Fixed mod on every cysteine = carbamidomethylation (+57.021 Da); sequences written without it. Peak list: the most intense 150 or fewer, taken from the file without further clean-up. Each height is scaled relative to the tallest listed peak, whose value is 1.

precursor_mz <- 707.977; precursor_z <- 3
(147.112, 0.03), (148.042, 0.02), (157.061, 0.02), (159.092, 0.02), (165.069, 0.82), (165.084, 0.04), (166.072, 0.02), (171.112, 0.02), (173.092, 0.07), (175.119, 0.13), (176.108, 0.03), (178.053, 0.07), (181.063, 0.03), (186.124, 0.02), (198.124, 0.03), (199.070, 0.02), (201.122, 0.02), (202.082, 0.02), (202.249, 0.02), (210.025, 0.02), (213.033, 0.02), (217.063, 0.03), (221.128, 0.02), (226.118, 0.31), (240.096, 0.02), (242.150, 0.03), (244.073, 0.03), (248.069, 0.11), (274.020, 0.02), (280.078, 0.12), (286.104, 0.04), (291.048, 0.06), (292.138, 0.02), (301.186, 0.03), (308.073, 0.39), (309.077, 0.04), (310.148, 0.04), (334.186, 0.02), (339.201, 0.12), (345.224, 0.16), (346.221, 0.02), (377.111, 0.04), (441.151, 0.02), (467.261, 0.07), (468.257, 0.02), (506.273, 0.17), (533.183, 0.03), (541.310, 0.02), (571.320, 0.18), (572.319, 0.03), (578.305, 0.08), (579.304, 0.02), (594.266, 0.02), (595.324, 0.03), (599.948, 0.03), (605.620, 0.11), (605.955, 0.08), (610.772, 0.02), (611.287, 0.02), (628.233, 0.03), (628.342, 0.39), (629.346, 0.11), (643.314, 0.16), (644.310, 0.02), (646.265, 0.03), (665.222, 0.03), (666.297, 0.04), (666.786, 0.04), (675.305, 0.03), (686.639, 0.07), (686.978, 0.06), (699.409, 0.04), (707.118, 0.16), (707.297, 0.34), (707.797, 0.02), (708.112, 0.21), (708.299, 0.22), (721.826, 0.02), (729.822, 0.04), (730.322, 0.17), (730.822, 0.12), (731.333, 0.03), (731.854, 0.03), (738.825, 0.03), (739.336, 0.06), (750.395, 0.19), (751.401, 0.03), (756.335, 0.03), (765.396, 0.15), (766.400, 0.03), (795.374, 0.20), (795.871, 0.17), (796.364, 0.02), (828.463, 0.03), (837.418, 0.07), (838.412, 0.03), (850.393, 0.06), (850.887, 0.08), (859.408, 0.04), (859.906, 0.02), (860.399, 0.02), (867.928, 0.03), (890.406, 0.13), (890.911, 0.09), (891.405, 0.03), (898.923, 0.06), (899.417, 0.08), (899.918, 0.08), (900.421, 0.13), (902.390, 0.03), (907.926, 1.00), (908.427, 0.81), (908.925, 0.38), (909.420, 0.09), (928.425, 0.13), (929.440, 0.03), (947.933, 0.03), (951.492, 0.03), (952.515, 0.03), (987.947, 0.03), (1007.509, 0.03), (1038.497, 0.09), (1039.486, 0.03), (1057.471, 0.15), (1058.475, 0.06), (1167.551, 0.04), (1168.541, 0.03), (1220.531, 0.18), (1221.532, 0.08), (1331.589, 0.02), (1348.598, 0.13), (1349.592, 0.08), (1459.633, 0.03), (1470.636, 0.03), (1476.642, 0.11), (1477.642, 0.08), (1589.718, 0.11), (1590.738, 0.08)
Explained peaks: 171.112 int. GL, 175.119 y1, 198.124 int. PQ-CO, 226.118 int. PQ, 242.150 int. QL, 244.073 b2-CH4SO, 280.078 a2, 292.138 int. HGP, 308.073 b2, 309.077 b2 iso1, 339.201 int. PQL, 345.224 y3, 467.261 int. PQLQ, 533.183 b4, 571.320 y5, 572.319 y5 iso1, 605.620 y15³⁺, 605.955 y15³⁺ iso1, 610.772 y10²⁺, 628.342 y6, 629.346 y6 iso1, 646.265 b5, 666.297 y11-NH3²⁺, 686.639 p-CH4SO³⁺, 686.978 p-CH4SO³⁺ iso1, 729.822 y12-H2O²⁺, 730.322 y12-NH3²⁺, 730.822 y12-NH3²⁺ iso1, 738.825 y12²⁺, 765.396 y7, 766.400 y7 iso1, 795.374 y13²⁺, 795.871 y13²⁺ iso1, 850.393 y14-H2O²⁺, 850.887 y14-NH3²⁺, 859.408 y14²⁺, 859.906 y14²⁺ iso1, 898.923 y15-H2O²⁺, 899.417 y15-NH3²⁺, 899.918 y15-NH3²⁺ iso1, 900.421 y15-NH3²⁺ iso2, 902.390 b7, 907.926 y15²⁺, 908.427 y15²⁺ iso1, 908.925 y15²⁺ iso2, 909.420 y15²⁺ iso3, 928.425 y8, 987.947 y16²⁺, 1057.471 y9, 1058.475 y9 iso1, 1220.531 y10, 1221.532 y10 iso1, 1331.589 y11-NH3, 1348.598 y11, 1349.592 y11 iso1, 1459.633 y12-NH3, 1476.642 y12, 1477.642 y12 iso1, 1589.718 y13
Top hit: M[Oxidation]CPQLQQYEM[Dioxidation]HGPEGLR
ID confidence: 0.90
Formula: C87H136N26O30S3; Theoretical neutral mass: 2120.9078 Da; Explained intensity: 61%; Species: Homo sapiens; Measured neutral mass: 2120.909 Da; Stretches of unproven order: P13-E14, G15-L16

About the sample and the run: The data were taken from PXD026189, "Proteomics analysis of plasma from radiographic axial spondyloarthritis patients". Organism(s): Homo sapiens. Sample details: material: depleted plasma; treatment: adalimumab; clinical group: axial spondyloarthritis, non-responder. The protein sample was treated with trypsin for digestion. Mass spectrometer: Q Exactive HF.